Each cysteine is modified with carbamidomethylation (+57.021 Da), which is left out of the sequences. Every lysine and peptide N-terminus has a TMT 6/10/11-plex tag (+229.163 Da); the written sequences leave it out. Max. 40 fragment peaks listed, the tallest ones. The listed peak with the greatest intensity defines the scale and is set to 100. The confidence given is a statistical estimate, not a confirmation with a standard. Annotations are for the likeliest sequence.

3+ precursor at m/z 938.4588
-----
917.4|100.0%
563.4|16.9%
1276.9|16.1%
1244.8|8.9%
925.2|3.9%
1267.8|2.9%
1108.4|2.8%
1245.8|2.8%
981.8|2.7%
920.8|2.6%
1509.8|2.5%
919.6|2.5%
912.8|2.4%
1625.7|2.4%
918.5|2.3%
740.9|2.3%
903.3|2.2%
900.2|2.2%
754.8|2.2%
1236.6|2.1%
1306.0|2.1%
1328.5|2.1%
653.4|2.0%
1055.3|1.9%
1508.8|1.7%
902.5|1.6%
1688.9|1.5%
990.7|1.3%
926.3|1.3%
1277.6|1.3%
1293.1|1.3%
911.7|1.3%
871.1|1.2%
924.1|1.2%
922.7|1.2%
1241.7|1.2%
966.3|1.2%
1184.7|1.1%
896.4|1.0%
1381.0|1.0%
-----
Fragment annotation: {"b4": 740.9, "b7^2": 563.4, "b15^2": 925.2, "b16^2": 981.8, "b22^2": 1276.9}
Peptide matches:
* SFYLNRDPTGQPGGELM[Oxidation]LGGTDSR [0.85]
Molecular formula: C117[13C]4H190N33[15N]O41S | Calculated monoisotopic mass: 2812.3653 Da | Error: -3.8 ppm | Explained intensity: 20% | Cleavages seen: 5 of 23 | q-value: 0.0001 | Observed mass: 2812.355 Da | Order not fixed by the main ion series: S1-L4, N5-D7, P8-E15, M17-D22, S23-R24

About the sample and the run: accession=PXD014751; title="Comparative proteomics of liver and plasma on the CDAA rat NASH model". Origin (species): Rattus norvegicus. Recorded for this sample: strain: Han Wistar (RjHan:WI); time: 12 weeks on diet; diet: CDAA and CSAA animals mixed in one TMT plex. Proteins were proteolysed with trypsin. Setup: Orbitrap Fusion Lumos, CID. The fragment scans are low resolution (about ±0.5 m/z).